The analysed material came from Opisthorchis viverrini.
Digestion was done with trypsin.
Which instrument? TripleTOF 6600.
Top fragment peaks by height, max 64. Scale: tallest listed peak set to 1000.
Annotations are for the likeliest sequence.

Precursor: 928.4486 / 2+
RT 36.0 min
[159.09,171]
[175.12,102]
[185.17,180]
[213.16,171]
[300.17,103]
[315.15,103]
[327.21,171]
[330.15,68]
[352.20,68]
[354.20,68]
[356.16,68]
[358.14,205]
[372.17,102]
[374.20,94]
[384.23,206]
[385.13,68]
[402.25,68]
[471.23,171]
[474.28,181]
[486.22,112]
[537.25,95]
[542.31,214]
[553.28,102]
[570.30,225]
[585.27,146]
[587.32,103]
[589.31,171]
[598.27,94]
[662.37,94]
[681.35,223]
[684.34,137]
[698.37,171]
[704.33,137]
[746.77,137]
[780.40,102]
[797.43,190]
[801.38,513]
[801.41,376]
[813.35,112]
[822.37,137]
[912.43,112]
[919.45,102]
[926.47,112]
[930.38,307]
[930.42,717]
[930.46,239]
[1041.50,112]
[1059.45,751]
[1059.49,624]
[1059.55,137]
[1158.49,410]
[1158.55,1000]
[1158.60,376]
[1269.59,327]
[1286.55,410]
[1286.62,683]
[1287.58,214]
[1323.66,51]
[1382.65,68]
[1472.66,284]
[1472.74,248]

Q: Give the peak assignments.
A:
| m/z | ion |
|---|---|
| 175.12 | y1 |
| 474.28 | y3 |
| 589.31 | y4 |
| 704.33 | y5 |
| 801.38 | y6 |
| 930.42 | y7 |
| 1059.49 | y8 |
| 1158.55 | y9 |
| 1286.62 | y10 |
| 1472.66 | y11 |
| 822.37 | y13++ |
| 213.16 | b2 |
| 327.21 | b3 |
| 570.30 | b5 |
| 698.37 | b6 |
| 797.43 | b7 |
| 926.47 | b8 |
| 912.43 | y7-H2O |
| 1269.59 | y10-NH3 |
| 553.28 | b5-NH3 |
| 681.35 | b6-NH3 |
| 780.40 | b7-NH3 |
| 185.17 | a2 |
| 919.45 | parent-H2O++ |
| 300.17 | internal WL |
| 486.22 | internal QVEE |
| 159.09 | imm. W |

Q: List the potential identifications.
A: IVNGWQVEEPDDWLR
Confidence: 99%